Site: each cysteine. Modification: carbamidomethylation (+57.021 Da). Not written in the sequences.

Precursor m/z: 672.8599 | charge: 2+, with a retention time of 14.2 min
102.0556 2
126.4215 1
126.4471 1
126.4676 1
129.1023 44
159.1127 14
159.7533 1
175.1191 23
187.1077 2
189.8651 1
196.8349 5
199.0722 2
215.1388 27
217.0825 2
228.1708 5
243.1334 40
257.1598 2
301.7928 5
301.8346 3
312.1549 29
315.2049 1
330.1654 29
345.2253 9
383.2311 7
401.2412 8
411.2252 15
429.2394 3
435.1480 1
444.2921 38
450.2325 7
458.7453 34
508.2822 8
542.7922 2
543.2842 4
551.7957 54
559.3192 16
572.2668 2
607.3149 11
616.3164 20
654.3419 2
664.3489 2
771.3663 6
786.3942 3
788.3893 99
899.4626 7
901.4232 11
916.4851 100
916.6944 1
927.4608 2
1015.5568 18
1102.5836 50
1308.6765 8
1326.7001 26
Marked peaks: {"y1": 175.1191, "y3": 345.2253, "y4": 444.2921, "y5": 559.3192, "y7": 788.3893, "y8": 916.4851, "y8++": 458.7453, "y9": 1015.5568, "y9++": 508.2822, "y10": 1102.5836, "y10++": 551.7957, "y11++": 616.3164, "b2": 243.1334, "b3": 330.1654, "b7": 786.3942, "b8": 901.4232, "y2-NH3": 257.1598, "y7-NH3": 771.3663, "y8-NH3": 899.4626, "y8-NH3++": 450.2325, "y10-H2O++": 542.7922, "y10-NH3++": 543.2842, "y11-H2O++": 607.3149, "b3-H2O": 312.1549, "b4-H2O": 411.2252, "b6-NH3": 654.3419, "a2": 215.1388, "p-NH3++": 664.3489, "internal-SV-CO": 159.1127, "internal-SV": 187.1077, "internal-ES-H2O": 199.0722, "internal-ES": 217.0825, "internal-VK": 228.1708, "internal-SVK": 315.2049, "Imm-E": 102.0556}
Likeliest peptide: LESVKNDDVAVR [firm]
Modifications: none | Elemental formula: C56H97N17O21 | Bonds covered: 9 of 11 | Species: Sordaria macrospora

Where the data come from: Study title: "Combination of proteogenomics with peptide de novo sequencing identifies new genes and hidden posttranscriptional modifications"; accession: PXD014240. The biological source of the sample is Sordaria macrospora. Sample details: strain: R19027 (wild type); genotype: wild type; genome: PRJNA391581; material: mycelium; time: 7 days; medium: BMM liquid medium; method: trypsin digestion, pH 8. Digestion protease: trypsin.